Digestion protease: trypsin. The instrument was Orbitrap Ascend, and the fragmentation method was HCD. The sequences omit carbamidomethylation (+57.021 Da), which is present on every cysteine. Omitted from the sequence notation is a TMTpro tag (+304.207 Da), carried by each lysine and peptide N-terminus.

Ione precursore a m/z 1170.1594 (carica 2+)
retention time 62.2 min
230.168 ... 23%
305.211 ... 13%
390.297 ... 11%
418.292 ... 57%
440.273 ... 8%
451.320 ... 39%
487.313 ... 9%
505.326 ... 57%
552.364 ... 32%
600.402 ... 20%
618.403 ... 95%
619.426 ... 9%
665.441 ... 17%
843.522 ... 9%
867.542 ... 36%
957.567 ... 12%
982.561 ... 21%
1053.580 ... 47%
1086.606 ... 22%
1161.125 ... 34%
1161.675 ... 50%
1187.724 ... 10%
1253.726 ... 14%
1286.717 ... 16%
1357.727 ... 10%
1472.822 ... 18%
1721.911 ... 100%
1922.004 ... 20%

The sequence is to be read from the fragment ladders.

Precursor: m/z 1170.1594; charge: 2+; neutral mass: 2338.304 Da.

The y-ion series, read from the C-terminus, with a start of 19.018 (water plus a proton):
y1 451.320: +432.302 = K(+304.21)
y2 552.364: +101.044 = T
y3 665.441: +113.077 = L/I
y5 867.542: +202.101 = perhaps T + T
y6 982.561: +115.019 = D
y? 1253.726: +271.165 = a gap, not read here
y? 1721.911: +468.185 = a gap, not read here
End of the y ladder to MH+: 617.40 = a gap, not read here

Reading the b ions from the N-terminus, with a proton (1.007) as the start:
b1 418.292: +417.285 = L/I with the terminal +304.21
b2 505.326: +87.034 = S
b3 618.403: +113.077 = L/I
b5 843.522: +225.119 = maybe P + Q; order not shown
b6 957.567: +114.045 = N
b7 1086.606: +129.039 = E
b9 1286.717: +200.111 = maybe L/I + S, or T + V; order not shown

Given the precursor mass, the b ion at 1286.717 and the y ion at 982.561 break bonds that are 71.04 apart: A

So far the sequence reads LSL<gap 225.119>NE<gap 200.111>AD<gap 202.101>LTK, with masses in place of the unread parts. Each L may be isoleucine.

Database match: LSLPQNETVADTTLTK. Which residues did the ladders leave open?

PQ weighs 225.111, for the gap of 225.119.
TV weighs 200.116, for the gap of 200.111.
TT weighs 202.095, for the gap of 202.101.
Its calculated mass is 2338.324 Da, and the precursor gives 2338.304.

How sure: almost certain, 99%
Interpreted peaks:
y13 1721.911
b3 618.403
b2 505.326
b1 418.292
precursor-NH3 2+ 1161.675
y1 451.320
y5 867.542
y2 552.364
b7 1086.606
y6 982.561
y15 1922.004
b3-H2O 600.402
y3 665.441
b9 1286.717
y9 1253.726
tag ion 305.211
b6 957.567
a1 390.297
b5 843.522
b2-H2O 487.313